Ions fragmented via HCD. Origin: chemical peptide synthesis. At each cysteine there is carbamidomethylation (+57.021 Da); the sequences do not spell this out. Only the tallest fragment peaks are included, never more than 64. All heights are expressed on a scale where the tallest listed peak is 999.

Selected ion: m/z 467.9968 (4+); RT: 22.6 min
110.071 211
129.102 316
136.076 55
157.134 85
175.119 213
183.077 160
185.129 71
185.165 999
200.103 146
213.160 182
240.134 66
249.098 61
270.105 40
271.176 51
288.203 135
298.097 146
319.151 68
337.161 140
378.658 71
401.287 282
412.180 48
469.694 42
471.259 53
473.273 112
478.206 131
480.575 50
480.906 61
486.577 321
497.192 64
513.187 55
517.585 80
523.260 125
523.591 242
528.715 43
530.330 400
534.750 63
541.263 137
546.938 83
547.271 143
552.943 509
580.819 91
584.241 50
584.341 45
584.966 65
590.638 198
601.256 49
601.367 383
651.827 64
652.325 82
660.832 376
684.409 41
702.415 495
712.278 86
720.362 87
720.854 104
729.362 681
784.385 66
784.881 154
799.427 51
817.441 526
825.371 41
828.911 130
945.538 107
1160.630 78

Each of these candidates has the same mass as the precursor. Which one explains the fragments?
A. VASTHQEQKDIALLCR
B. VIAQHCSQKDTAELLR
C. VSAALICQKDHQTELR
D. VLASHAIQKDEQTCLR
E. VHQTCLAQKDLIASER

Option B. Count the b and y ions that match: 2 for A, 18 for B, 3 for C, 6 for D and 2 for E.

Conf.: firm
Ion assignments: 110.071 [immonium H], 157.134 [int. IA-CO], 175.119 [y1], 185.129 [int. IA], 185.165 [a2], 200.103 [int. AQ], 213.160 [b2], 270.105 [int. HC-CO], 271.176 [y2-NH3], 288.203 [y2], 298.097 [int. HC], 337.161 [int. AQH], 401.287 [y3], 473.273 [y8^2], 486.577 [y12^3], 497.192 [int. AQHC], 513.187 [int. QHCS], 530.330 [y4], 552.943 [y14^3], 580.819 [y10^2], 584.341 [y5-NH3], 590.638 [y15^3], 601.367 [y5], 651.827 [y11-H2O^2], 652.325 [y11-NH3^2], 660.832 [y11^2], 684.409 [y6-H2O], 702.415 [y6], 720.362 [y12-H2O^2], 720.854 [y12-NH3^2], 729.362 [y12^2], 784.385 [y13-H2O^2], 784.881 [y13-NH3^2], 799.427 [y7-H2O], 817.441 [y7], 828.911 [y14^2], 945.538 [y8], 1160.630 [y10]